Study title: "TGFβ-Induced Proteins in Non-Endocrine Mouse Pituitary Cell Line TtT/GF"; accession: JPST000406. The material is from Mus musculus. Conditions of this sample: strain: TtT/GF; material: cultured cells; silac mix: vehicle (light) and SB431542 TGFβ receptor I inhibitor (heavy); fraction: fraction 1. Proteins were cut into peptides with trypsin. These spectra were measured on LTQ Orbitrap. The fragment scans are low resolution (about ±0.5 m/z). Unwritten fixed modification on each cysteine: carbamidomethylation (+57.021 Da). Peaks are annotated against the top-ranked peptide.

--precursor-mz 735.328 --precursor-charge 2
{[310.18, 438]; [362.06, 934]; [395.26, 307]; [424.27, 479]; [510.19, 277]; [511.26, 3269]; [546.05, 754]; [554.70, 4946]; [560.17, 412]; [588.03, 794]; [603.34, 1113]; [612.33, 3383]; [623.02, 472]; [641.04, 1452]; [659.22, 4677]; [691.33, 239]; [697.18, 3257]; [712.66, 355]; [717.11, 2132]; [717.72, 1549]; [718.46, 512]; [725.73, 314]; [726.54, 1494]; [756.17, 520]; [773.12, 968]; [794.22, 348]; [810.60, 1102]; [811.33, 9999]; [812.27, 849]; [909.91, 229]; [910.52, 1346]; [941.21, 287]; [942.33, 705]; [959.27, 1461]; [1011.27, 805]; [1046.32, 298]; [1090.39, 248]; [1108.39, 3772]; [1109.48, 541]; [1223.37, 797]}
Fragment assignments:
310.18: y2 +ER[+6.0201]
424.27: y3 +N
511.26: y4 +S
697.18: y5 +W
811.33: y6 +N
910.52: y7 +V
1011.27: y8 +T
1108.39: y9 +P
554.70: y9^2+
1223.37: y10 +D
612.33: y10^2+
362.06: b3 +MDD
560.17: b5 +PT
659.22: b6 +V
773.12: b7 +N
959.27: b8 +W
1046.32: b9 +S
794.22: y6-NH3
1090.39: y9-H2O
603.34: y10-H2O^2+
641.04: b6-H2O
756.17: b7-NH3
941.21: b8-H2O
942.33: b8-NH3
726.54: prec-H2O^2+
812.27: y6 M+1
1109.48: y9 M+1
Candidate: MDDPTVNWSNER[+6.0201] - near certain
Modified residues: a heavy SILAC label on R12; Formula: C54[13C]6H90N18O23S; Share of listed intensity explained: 84%; Backbone bonds with an ion: 9 of 11; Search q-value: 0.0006; Protein match: Eukaryotic peptide chain release factor GTP-binding subunit ERF3A (Gspt1, Q8R050); Position in protein: 359-370; Species: Mus musculus